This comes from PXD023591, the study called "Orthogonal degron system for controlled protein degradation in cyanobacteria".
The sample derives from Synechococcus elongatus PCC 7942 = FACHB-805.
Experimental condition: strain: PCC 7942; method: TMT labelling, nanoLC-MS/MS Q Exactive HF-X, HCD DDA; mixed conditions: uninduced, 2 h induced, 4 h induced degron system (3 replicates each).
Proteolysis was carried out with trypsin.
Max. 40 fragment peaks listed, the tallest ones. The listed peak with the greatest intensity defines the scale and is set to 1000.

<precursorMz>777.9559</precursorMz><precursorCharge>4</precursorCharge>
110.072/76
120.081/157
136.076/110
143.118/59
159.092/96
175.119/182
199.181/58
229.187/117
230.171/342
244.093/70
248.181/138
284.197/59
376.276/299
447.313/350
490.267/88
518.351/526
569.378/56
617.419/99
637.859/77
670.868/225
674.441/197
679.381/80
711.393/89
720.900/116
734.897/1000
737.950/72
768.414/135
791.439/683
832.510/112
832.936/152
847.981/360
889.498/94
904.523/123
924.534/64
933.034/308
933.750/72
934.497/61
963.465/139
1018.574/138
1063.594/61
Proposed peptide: [TMT6plex]-RLGHNFVGTEQILLGLIGEGTGVAAK[TMT6plex]
Match confidence: 0.99
Mods: a TMT 6/10/11-plex tag on the N-terminus and a TMT 6/10/11-plex tag on K26 | Formula: C134[13C]8H236N36[15N]2O39 | Precursor error: +2.7 ppm | Precursor neutral mass: 3107.794 Da | Order not fixed by the main ion series: R1-E10, G18-E19, G20-T21
Ions assigned:
mz,ion
110.072,immonium H
120.081,immonium F
230.171,cleaved tag
244.093,GEG internal
284.197,LLG internal
376.276,y1
447.313,y2
490.267,b11+++
518.351,y3
617.419,y4
670.868,b10++
674.441,y5
734.897,b11++
791.439,b12++
832.510,y7
847.981,b13++
904.523,b14++
933.034,b15++
1018.574,y9